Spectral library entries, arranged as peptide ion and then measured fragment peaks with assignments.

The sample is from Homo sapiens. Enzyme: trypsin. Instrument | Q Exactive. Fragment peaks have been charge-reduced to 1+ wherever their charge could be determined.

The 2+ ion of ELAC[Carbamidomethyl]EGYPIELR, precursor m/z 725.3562
101.071 6
102.055 7 a1
110.071 16
120.081 23
129.102 21
130.086 6
133.043 32 imm. C(cam)
136.076 27 imm. Y
141.065 9
147.112 15
157.097 22
175.119 26 y1
185.092 9
197.128 23
199.071 14
204.080 8 int AC[Carbamidomethyl]-CO
211.143 6 int PI
215.048 6
215.139 80 a2
225.122 7 b2-H2O
232.075 22 int AC[Carbamidomethyl]
234.145 5
243.134 30 b2
244.166 16
262.082 5 int C[Carbamidomethyl]E-CO
288.202 33 y2
290.079 17 int C[Carbamidomethyl]E
296.160 6 b3-H2O
313.187 7
347.100 19 int C[Carbamidomethyl]EG
365.182 8
418.138 6 int AC[Carbamidomethyl]EG
627.286 6
627.382 100 y5
692.817 14
790.442 13 y6
847.465 76 y7
976.506 45 y8
1136.546 33 y9
1207.577 31 y10
Confidence: near certain, 99%